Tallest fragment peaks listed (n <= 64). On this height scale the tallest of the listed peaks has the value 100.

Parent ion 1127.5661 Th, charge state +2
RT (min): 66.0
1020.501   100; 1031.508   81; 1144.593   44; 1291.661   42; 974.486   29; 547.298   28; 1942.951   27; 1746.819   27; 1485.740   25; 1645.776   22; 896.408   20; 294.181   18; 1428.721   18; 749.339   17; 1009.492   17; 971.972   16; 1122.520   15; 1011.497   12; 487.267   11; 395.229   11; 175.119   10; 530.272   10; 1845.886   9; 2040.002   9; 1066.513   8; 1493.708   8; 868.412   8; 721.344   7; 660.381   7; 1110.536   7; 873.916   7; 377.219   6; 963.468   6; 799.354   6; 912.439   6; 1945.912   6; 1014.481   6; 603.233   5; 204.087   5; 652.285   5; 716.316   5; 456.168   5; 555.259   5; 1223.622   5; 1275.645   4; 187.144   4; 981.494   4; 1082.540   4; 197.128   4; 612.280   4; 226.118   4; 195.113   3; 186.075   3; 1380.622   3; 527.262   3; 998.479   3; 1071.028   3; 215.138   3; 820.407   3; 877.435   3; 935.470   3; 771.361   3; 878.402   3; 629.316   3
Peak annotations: 1020.501 is y18++ | 1031.508 is y9 | 1144.593 is y10 | 1291.661 is y11 | 974.486 is y8 | 547.298 is y4 | 1942.951 is y17 | 1746.819 is y15 | 1485.740 is y13 | 1645.776 is y14 | 294.181 is b3-H2O | 1428.721 is y12 | 971.972 is y17++ | 1011.497 is y18-H2O++ | 395.229 is TPPV internal | 175.119 is y1 | 530.272 is y4-NH3 | 1845.886 is y16 | 2040.002 is y18 | 660.381 is y5 | 1110.536 is b10 | 873.916 is y15++ | 963.468 is b9 | 1014.481 is y9-NH3 | 652.285 is PVTC[Carbamidomethyl]GH internal | 456.168 is TC[Carbamidomethyl]GH internal | 555.259 is PPVTC[Carbamidomethyl] internal | 1223.622 is b11 | 187.144 is a2 | 1082.540 is a10 | 197.128 is b2-H2O | 612.280 is PPVTC[Carbamidomethyl]G internal | 226.118 is PQ internal | 195.113 is PP internal | 1071.028 is y19++ | 215.138 is b2 | 820.407 is y6 | 877.435 is y7 | 935.470 is a9
Suggested sequence: ITPPVTC[Carbamidomethyl]GHFIGPGC[Carbamidomethyl]LPQFR
Posterior probability: 99%
Modifications: carbamidomethylation on C7 and carbamidomethylation on C15
Chemical formula: C102H156N28O26S2
Calculated monoisotopic mass: 2253.1187 Da
Error: -0.5 ppm
Cleavages seen: 17 of 19
Order not shown by the fragments: P17-F19

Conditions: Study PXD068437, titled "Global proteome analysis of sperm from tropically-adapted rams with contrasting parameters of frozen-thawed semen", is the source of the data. In terms of species, the sample is from Ovis aries. Recorded for this sample: strain: hair sheep. The enzyme used for digestion was trypsin. The instrument was Q Exactive Plus.